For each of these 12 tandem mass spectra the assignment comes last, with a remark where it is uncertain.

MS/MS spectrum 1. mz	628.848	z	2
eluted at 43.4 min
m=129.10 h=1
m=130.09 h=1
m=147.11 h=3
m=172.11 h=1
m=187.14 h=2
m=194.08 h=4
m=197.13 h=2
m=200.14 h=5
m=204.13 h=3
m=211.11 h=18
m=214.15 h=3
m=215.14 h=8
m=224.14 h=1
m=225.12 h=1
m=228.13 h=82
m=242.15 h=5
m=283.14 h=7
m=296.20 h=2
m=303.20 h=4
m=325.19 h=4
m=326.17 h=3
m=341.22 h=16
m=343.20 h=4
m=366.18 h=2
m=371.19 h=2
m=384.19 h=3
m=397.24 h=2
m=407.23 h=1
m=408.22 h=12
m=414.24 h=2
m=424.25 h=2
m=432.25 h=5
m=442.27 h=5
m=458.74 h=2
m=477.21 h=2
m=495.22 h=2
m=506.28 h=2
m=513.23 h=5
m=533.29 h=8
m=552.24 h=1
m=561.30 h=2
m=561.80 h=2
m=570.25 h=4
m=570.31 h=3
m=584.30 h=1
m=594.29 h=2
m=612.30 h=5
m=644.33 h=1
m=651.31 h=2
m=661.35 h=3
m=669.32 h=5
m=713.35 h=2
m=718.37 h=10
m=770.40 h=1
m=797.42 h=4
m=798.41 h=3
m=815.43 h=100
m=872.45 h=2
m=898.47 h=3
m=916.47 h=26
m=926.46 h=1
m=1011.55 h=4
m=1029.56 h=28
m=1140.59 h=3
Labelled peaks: {"129.10": "y1-H2O", "130.09": "y1-NH3", "147.11": "y1", "187.14": "int. LT-CO", "197.13": "int. LT-H2O", "200.14": "a2", "211.11": "b2-NH3", "214.15": "int. QL-CO", "215.14": "int. LT", "228.13": "b2", "242.15": "int. QL", "283.14": "int. PGQ", "325.19": "int. QLT-H2O", "341.22": "b3", "343.20": "int. QLT", "384.19": "int. TPGQ", "408.22": "y7++", "414.24": "y3-H2O", "424.25": "b4-H2O", "432.25": "y3", "442.27": "b4", "458.74": "y8++", "506.28": "y9-H2O++", "533.29": "y4", "570.25": "int. PGQTE[+57.0215]", "570.31": "y10-H2O++", "644.33": "y5-NH3", "661.35": "y5", "669.32": "int. PGQTE[+57.0215]V", "718.37": "y6", "797.42": "y7-H2O", "815.43": "y7", "898.47": "y8-H2O", "916.47": "y8", "1011.55": "y9-H2O", "1029.56": "y9", "1140.59": "y10-NH3"}
Putative peptide: VQLTPGQTE[+57.0215]VK
P(correct): 50%
Next best: none of these (prob. 50%)

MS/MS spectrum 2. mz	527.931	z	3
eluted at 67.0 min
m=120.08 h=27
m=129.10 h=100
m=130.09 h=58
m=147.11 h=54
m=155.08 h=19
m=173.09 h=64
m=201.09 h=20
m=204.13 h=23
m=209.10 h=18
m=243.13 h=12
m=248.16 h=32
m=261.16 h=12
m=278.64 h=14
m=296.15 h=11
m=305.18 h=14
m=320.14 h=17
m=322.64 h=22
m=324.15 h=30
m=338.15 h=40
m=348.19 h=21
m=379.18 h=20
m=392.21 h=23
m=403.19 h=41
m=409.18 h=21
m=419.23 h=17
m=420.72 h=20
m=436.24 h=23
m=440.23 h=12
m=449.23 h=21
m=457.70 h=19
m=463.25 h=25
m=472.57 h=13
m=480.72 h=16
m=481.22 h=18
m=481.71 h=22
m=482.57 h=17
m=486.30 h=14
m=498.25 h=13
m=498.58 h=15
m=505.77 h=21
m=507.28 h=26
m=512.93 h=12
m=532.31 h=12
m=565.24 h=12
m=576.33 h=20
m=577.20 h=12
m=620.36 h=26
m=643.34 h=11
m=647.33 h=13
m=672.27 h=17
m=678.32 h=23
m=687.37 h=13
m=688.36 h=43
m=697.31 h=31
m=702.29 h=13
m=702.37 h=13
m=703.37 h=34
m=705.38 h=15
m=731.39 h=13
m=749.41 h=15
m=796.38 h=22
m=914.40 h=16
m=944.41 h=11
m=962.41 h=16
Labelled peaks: {"129.10": "y1-H2O", "130.09": "y1-NH3", "147.11": "y1", "173.09": "a2", "201.09": "b2", "248.16": "y2", "320.14": "b3-H2O", "338.15": "b3", "409.18": "b4", "436.24": "y4", "481.71": "b9++", "507.28": "y5", "565.24": "b6-H2O", "620.36": "y6", "678.32": "b7-H2O", "944.41": "b9-H2O", "962.41": "b9"}
Putative peptide: AEHASSLLELASTTK with an aluminium ion in place of three protons (+23.958 Da); the site is not settled
P(correct): 90%
Next best: none in contention

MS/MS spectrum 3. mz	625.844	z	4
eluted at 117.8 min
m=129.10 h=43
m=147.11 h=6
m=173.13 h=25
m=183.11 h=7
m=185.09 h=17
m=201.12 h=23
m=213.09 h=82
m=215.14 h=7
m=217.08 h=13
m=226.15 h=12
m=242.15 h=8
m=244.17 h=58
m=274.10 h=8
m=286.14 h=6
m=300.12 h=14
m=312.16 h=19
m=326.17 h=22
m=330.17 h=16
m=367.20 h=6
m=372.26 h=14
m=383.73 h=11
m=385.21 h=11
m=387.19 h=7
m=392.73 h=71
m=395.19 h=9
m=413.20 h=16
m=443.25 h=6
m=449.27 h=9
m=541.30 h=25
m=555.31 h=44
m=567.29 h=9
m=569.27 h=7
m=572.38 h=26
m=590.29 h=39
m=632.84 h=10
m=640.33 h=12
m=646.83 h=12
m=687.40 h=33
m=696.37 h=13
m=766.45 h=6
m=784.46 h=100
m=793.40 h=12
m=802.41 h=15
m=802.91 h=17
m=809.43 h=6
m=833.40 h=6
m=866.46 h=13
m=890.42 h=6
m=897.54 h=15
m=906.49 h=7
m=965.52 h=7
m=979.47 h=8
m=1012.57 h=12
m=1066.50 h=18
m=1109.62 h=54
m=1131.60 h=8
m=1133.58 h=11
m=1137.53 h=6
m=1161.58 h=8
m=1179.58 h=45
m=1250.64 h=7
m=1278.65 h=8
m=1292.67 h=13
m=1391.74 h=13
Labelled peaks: nothing assigned
Putative peptide: no confident match

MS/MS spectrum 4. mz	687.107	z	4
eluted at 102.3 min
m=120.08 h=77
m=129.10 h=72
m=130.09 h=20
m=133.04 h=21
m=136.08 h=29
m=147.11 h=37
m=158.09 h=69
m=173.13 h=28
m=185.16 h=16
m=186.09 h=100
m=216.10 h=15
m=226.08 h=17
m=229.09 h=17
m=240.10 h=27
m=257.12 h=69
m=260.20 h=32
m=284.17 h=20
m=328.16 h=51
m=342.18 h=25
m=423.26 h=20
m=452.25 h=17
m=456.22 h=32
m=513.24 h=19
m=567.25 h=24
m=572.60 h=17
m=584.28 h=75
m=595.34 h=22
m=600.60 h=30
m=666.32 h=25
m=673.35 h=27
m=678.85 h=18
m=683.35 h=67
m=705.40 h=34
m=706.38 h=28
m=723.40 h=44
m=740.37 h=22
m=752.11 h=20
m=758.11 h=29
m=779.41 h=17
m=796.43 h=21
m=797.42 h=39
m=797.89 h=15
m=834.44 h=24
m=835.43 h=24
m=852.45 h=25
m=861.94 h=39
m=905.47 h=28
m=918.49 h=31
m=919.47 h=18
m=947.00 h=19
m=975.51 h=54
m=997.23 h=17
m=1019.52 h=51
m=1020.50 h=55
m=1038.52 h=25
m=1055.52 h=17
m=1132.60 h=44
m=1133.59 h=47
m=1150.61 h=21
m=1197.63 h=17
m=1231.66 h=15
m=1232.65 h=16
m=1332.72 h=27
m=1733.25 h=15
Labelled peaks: nothing assigned
Putative peptide: none found

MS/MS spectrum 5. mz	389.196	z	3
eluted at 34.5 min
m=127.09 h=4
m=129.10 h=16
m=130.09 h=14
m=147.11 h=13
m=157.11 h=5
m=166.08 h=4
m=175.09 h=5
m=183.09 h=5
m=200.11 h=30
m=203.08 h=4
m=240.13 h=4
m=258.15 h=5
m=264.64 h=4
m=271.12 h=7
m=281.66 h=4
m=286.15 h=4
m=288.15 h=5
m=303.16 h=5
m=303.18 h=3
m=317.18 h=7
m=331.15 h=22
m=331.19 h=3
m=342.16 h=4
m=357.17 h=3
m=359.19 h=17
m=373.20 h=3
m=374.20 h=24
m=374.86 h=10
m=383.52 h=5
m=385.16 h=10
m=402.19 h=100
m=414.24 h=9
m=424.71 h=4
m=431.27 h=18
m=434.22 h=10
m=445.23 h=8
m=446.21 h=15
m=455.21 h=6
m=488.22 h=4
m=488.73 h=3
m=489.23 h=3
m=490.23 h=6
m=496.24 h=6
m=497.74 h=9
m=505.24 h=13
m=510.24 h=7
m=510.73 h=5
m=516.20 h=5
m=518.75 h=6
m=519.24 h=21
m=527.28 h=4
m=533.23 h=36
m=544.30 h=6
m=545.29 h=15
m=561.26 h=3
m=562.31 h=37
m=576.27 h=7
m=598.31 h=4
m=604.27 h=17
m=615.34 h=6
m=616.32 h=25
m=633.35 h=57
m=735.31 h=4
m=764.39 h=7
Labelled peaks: {"129.10": "y1-H2O", "130.09": "y1-NH3", "147.11": "y1", "166.08": "b2++", "175.09": "int. MA-CO", "200.11": "b1", "203.08": "int. MA", "258.15": "y2-NH3", "281.66": "y4++", "288.15": "int. MR", "303.16": "a2", "317.18": "y5++", "331.15": "b2", "359.19": "int. AMR", "374.20": "a3", "383.52": "parent-NH3+++", "385.16": "b3-NH3", "402.19": "b3", "414.24": "y3-NH3", "431.27": "y3", "446.21": "b7++", "490.23": "int. MAMR", "510.24": "b8++", "516.20": "b4-NH3", "533.23": "b4", "544.30": "y4-H2O", "545.29": "y4-NH3", "562.31": "y4", "576.27": "a5", "604.27": "b5", "616.32": "y5-NH3", "633.35": "y5", "735.31": "b6", "764.39": "y6"}
Putative peptide: [+43.0058]-RMAMAMRQK
P(correct): 90%
Next best: none in contention
Mods: carbamylation on the N-terminus
Elemental formula: C45H84N18O12S3
Share of listed intensity explained: 76%
Cleavages seen: 8 of 8
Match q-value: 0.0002

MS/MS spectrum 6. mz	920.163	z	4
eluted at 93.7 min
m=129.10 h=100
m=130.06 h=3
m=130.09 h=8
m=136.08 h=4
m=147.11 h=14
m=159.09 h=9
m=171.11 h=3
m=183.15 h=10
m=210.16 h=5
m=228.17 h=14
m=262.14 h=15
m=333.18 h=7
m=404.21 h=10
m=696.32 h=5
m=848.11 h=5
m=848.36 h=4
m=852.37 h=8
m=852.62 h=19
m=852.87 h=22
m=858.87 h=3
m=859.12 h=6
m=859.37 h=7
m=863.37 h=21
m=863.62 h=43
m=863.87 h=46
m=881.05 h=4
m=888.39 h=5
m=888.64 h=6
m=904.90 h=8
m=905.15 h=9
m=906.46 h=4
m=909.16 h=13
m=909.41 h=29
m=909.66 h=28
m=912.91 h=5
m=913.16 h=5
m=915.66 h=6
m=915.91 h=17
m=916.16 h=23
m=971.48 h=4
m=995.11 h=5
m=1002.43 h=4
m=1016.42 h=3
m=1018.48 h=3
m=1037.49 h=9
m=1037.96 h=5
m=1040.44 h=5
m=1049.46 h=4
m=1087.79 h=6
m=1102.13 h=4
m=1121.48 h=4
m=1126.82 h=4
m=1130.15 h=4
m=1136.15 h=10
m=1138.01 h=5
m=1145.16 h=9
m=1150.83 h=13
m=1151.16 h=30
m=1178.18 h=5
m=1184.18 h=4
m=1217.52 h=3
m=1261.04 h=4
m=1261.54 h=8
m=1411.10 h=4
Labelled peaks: {"129.10": "y1-H2O", "130.09": "y1-NH3", "136.08": "Y immonium", "147.11": "y1", "159.09": "W immonium", "210.16": "b2-H2O", "228.17": "b2", "262.14": "y2", "333.18": "y3", "404.21": "y4", "696.32": "y6", "863.37": "y30++++", "863.62": "y30++++ iso1", "863.87": "y30++++ iso2", "881.05": "b23+++", "906.46": "y8", "915.66": "parent-H2O++++", "915.91": "parent-NH3++++", "916.16": "parent-NH3++++ iso1", "971.48": "b10", "1037.49": "y9", "1138.01": "b20++", "1150.83": "y30+++", "1151.16": "y30+++ iso1", "1217.52": "y20++", "1261.04": "y21++", "1261.54": "y21++ iso1", "1411.10": "y24++"}
Putative peptide: KVPTSNTEGGWSC[+57.0215]SLAEYIRHNDMPIYEAADK plus a calcium ion in place of two protons (+37.947 Da), site not determined
P(correct): 40%
Next best: none of these (prob. 60%)

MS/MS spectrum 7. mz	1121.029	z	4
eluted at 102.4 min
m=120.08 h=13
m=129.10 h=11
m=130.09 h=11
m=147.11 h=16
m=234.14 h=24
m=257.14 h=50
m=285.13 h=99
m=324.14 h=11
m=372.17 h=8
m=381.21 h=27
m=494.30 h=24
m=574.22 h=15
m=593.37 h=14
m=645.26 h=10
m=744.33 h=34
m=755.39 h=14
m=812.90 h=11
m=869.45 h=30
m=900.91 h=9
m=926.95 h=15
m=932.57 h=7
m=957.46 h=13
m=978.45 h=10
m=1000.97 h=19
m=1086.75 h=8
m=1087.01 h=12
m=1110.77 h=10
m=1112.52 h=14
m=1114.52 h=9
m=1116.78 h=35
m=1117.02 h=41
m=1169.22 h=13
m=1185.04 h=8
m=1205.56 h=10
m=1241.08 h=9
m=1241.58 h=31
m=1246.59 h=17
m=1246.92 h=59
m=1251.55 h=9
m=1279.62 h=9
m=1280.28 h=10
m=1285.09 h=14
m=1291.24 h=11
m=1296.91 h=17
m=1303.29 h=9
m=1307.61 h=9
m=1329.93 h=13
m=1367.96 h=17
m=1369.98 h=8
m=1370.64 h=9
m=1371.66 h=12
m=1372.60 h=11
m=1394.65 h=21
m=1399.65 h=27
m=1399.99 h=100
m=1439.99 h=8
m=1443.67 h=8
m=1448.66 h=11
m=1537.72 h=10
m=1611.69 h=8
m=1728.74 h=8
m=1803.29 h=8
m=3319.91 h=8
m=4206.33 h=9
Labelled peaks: {"120.08": "F immonium", "129.10": "y1-H2O", "130.09": "y1-NH3", "147.11": "y1", "234.14": "y2", "257.14": "a2", "285.13": "b2", "372.17": "b3", "381.21": "y3", "494.30": "y4", "574.22": "b5", "593.37": "y5", "645.26": "b6", "744.33": "b7", "755.39": "y13++", "812.90": "y14++", "869.45": "y15++", "900.91": "b15++", "926.95": "y16++", "957.46": "b16++", "978.45": "b9", "1000.97": "b17++", "1086.75": "y38++++", "1087.01": "y38++++ iso1", "1116.78": "parent-NH3++++", "1117.02": "parent-NH3++++ iso1", "1241.08": "y22++", "1246.59": "y32+++", "1246.92": "y32+++ iso1", "1279.62": "y33+++", "1296.91": "b34+++", "1303.29": "y34+++", "1329.93": "b35+++", "1370.64": "y36+++", "1372.60": "b24++", "1399.65": "y37+++", "1399.99": "y37+++ iso1", "1448.66": "y38+++"}
Putative peptide: HFSSDAVPHPRFYC[+57.0215]VLSPEASEDDLN[+0.9840]RLDSVAC[+57.0215]DVLFSK
P(correct): 90%
Next best: none in contention
Mods: carbamidomethylation on C14, deamidation on N26 and carbamidomethylation on C33
Elemental formula: C196H294N52O65S2
Share of listed intensity explained: 75%
Cleavages seen: 19 of 38
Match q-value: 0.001

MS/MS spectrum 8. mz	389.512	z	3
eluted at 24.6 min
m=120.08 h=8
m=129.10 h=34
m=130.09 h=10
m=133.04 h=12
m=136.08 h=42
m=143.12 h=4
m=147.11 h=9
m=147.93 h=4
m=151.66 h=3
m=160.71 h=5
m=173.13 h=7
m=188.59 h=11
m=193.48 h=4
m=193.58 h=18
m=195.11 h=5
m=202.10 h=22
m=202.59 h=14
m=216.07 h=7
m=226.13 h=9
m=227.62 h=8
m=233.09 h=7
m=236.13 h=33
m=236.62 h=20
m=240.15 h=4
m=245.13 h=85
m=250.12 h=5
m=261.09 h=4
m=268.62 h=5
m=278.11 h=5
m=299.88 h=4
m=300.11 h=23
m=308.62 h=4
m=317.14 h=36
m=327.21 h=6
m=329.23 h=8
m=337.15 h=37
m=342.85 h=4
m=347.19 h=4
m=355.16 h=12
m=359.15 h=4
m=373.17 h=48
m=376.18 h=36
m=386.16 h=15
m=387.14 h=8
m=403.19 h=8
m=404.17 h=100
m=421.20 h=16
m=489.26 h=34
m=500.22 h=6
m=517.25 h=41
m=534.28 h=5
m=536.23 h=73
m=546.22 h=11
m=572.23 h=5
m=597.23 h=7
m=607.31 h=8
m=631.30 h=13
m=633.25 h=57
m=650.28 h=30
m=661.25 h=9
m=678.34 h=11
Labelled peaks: {"129.10": "y1-H2O", "130.09": "y1-NH3", "133.04": "a1", "136.08": "Y immonium", "147.11": "y1", "193.58": "b3-H2O++", "202.59": "b3++", "233.09": "int. YD[-18.0106]-CO", "250.12": "int. NY-CO", "261.09": "int. YD[-18.0106]", "268.62": "y4++", "278.11": "int. NY", "300.11": "b2-NH3", "317.14": "b2", "355.16": "y3-H2O", "373.17": "y3", "376.18": "a3", "386.16": "b3-H2O", "387.14": "b3-NH3", "404.17": "b3", "489.26": "a4", "517.25": "b4", "536.23": "y4", "631.30": "b5", "633.25": "y5-NH3", "650.28": "y5"}
Putative peptide: C[+57.0215]RSINYD[-18.0106]EK
P(correct): 50%
Next best: C[+57.0215]RSINYDE[-18.0106]K (prob. 40%)
The doubt is over which residue is modified.

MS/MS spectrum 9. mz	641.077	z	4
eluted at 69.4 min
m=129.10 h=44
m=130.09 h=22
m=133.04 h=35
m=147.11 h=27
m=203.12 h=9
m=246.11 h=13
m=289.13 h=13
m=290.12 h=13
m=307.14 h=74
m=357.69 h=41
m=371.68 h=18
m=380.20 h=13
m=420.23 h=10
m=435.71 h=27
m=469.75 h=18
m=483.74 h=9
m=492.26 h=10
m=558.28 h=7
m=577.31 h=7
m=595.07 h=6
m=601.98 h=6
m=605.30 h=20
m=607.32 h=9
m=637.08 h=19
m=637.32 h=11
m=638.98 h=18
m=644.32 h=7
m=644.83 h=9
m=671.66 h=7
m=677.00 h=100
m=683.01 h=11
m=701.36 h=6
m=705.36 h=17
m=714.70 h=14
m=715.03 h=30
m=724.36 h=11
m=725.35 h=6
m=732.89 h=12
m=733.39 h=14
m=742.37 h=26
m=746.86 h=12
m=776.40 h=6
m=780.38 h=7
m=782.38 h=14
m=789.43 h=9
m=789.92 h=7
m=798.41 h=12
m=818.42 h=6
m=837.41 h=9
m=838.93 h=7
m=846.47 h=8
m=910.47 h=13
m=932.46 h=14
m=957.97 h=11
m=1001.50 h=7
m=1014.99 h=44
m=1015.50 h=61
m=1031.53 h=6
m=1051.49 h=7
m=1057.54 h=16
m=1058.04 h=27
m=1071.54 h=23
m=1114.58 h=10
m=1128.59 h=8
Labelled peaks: {"129.10": "y1-H2O", "130.09": "y1-NH3", "133.04": "C(cam) immonium", "147.11": "y1", "289.13": "y2-H2O", "290.12": "y2-NH3", "307.14": "y2", "371.68": "b6++", "420.23": "y3", "483.74": "b8++", "558.28": "b14+++", "577.31": "a5", "605.30": "b5", "607.32": "y15+++", "638.98": "b16+++", "677.00": "b17+++", "714.70": "b18+++", "715.03": "b18+++ iso1", "724.36": "b12++", "732.89": "y12++", "733.39": "y12++ iso1", "742.37": "b6", "776.40": "y6", "798.41": "y13++", "910.47": "y15++", "957.97": "b16++", "1014.99": "b17++", "1015.50": "b17++ iso1", "1071.54": "b18++", "1114.58": "y9"}
Putative peptide: ADRVYHQ[-17.0265]LMGHRPQLENLLC[+57.0215]K
P(correct): 55%
Next best: none of these (prob. 45%)

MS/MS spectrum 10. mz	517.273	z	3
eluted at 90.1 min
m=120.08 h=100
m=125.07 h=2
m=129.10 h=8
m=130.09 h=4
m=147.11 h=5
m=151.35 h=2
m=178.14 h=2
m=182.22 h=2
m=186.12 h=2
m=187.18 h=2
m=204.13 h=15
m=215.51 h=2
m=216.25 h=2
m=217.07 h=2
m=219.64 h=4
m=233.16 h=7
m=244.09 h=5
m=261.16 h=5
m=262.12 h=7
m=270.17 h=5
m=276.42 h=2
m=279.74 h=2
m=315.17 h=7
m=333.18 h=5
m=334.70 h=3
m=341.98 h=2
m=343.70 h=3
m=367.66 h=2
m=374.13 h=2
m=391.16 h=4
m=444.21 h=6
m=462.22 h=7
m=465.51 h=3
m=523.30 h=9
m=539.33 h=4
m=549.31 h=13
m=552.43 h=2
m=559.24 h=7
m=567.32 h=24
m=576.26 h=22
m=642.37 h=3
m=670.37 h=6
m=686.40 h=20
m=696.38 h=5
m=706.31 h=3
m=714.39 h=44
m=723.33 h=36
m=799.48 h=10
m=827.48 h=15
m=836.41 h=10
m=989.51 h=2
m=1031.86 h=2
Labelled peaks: {"120.08": "F immonium", "129.10": "y1-H2O", "130.09": "y1-NH3", "147.11": "y1", "186.12": "y2-H2O", "204.13": "y2", "233.16": "int. FL-CO", "244.09": "int. NE", "261.16": "int. FL", "262.12": "int. FN", "315.17": "y3-H2O", "333.18": "y3", "391.16": "int. FNE", "444.21": "y4-H2O", "462.22": "y4", "539.33": "a5", "549.31": "b5-H2O", "559.24": "y5-NH3", "567.32": "b5", "576.26": "y5", "686.40": "a6", "696.38": "b6-H2O", "706.31": "y6-NH3", "714.39": "b6", "723.33": "y6", "799.48": "a7", "827.48": "b7", "836.41": "y7"}
Putative peptide: IRDVT[-18.0106]FLFNEEGK
P(correct): 45%
Next best: IRD[-18.0106]VTFLFNEEGK (prob. 40%); none of these (prob. 15%)
The doubt is over which residue is modified.

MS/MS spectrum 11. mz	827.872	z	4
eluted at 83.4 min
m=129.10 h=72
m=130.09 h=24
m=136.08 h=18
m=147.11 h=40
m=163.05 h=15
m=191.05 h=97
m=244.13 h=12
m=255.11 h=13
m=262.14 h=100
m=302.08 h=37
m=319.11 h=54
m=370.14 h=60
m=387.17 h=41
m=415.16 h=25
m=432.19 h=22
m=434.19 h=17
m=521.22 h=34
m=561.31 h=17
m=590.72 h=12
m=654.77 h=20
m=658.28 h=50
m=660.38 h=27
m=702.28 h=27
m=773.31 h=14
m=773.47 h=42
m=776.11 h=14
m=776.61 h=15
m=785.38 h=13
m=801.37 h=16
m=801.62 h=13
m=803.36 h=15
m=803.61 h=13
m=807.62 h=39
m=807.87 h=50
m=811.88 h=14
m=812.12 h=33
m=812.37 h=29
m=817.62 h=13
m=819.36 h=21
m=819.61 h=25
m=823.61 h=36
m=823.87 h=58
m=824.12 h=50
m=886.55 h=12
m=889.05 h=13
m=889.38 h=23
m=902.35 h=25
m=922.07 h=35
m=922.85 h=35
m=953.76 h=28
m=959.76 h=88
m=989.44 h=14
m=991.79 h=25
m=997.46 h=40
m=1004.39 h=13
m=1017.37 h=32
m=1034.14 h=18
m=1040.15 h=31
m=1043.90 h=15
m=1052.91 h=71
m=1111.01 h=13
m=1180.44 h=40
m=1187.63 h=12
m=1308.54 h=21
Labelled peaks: {"129.10": "y1-H2O", "130.09": "y1-NH3", "136.08": "Y immonium", "147.11": "y1", "163.05": "a1", "191.05": "b1", "244.13": "y2-H2O", "255.11": "b2-CH4SO", "262.14": "y2", "302.08": "b2-NH3", "319.11": "b2", "415.16": "b3-NH3", "432.19": "b3", "434.19": "y4", "521.22": "y5", "561.31": "int. ERFK", "590.72": "y10++", "654.77": "y11++", "658.28": "y6", "702.28": "y17+++", "773.31": "y7", "811.88": "parent-CH4SO++++", "812.12": "parent-CH4SO++++ iso1", "812.37": "parent-CH4SO++++ iso2", "823.61": "parent-NH3++++", "823.87": "parent-NH3++++ iso1", "824.12": "parent-NH3++++ iso2", "889.05": "y21+++", "889.38": "y21+++ iso1", "902.35": "y8", "922.07": "y22+++", "922.85": "y15++", "959.76": "y23+++", "997.46": "y24+++", "1004.39": "y16++", "1017.37": "y9", "1040.15": "y25+++", "1043.90": "y17-H2O++", "1052.91": "y17++", "1180.44": "y10", "1187.63": "b9-NH3", "1308.54": "y11"}
Putative peptide: [+43.0058]-M[+15.9949]QILVERFKPYC[+57.0215]NFDKYDEDHSGDDK
P(correct): 85%
Next best: none of these (prob. 15%)
Mods: carbamylation on the N-terminus, oxidation on M1 and carbamidomethylation on C12
Elemental formula: C143H210N38O49S2
Share of listed intensity explained: 73%
Cleavages seen: 18 of 25
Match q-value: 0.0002

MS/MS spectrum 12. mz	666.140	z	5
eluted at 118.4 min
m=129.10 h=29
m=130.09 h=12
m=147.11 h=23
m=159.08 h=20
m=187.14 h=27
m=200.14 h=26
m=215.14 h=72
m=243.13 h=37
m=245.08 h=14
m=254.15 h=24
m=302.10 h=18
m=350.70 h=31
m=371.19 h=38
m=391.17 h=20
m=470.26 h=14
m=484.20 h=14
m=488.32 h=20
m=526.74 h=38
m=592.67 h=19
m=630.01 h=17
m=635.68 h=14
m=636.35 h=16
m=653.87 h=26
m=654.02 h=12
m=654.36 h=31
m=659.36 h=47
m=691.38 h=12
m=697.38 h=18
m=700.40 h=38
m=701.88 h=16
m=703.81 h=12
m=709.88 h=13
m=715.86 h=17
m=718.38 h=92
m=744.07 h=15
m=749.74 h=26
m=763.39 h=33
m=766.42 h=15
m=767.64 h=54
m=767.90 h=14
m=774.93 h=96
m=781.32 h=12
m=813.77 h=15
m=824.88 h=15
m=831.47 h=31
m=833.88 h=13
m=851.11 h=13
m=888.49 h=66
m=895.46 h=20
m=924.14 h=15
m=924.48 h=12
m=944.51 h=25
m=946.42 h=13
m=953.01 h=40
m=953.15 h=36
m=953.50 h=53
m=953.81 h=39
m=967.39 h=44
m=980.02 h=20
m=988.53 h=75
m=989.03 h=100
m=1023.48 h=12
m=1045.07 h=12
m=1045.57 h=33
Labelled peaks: {"129.10": "y1-H2O", "130.09": "y1-NH3", "147.11": "y1", "159.08": "int. GT", "215.14": "a2", "243.13": "b2", "350.70": "y6++", "371.19": "b3", "470.26": "b4", "488.32": "y4", "592.67": "y15+++", "635.68": "y16+++", "653.87": "y11++", "654.36": "y11++ iso1", "659.36": "y17+++", "700.40": "y6", "709.88": "y12-NH3++", "718.38": "y12++", "749.74": "y20+++", "766.42": "y13-NH3++", "774.93": "y13++", "831.47": "y14++", "888.49": "y15++", "924.14": "y25+++", "944.51": "y16-NH3++", "953.01": "y16++", "953.15": "y26+++", "967.39": "b9", "980.02": "y17-NH3++", "988.53": "y17++", "989.03": "y17++ iso1", "1045.07": "y18++"}
Putative peptide: LEQVSSDEGIGTLAENLLEALREHPDVNKK and a sodium ion in place of a proton (+21.982 Da), position not fixed by the fragments
P(correct): 90%
Next best: none in contention

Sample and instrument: Digest: trypsin. Setup: Orbitrap Exploris 480, HCD.